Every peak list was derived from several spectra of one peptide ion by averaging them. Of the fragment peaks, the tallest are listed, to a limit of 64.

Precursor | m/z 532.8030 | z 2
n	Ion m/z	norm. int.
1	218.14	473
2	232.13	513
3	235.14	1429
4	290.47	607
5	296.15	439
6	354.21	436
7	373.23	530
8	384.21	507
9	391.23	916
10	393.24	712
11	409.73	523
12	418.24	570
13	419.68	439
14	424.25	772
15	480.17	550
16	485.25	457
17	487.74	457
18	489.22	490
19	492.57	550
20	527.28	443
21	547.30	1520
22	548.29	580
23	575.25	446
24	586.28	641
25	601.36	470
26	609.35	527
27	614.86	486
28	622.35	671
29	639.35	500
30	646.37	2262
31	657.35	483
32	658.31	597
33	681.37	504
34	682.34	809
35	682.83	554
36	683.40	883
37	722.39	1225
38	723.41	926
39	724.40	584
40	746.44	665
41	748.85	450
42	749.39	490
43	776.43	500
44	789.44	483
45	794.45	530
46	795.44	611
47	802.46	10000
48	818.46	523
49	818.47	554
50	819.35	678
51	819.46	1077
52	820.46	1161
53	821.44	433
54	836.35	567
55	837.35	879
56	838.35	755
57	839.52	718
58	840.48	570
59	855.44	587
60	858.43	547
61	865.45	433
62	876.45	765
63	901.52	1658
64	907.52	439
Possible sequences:
1. YVGVVDVVSK	almost certain, 99%
Modifications: none
Molecular formula: C49H81N11O15
Calculated monoisotopic mass: 1063.5914 Da
Share of listed intensity explained: 33%
From protein: Bifunctional aspartokinase/homoserine dehydrogenase 1, chloroplastic (AKHSDH1, P49079)
Species: Zea mays
Order taken from the database: D6-K10
Fragment annotation:
235.14  a2
373.23  y7^2
547.30  y5
646.37  y6
802.46  y8
901.52  y9

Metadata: In terms of species, the sample is from Zea mays. The peptide ions were fragmented by CID.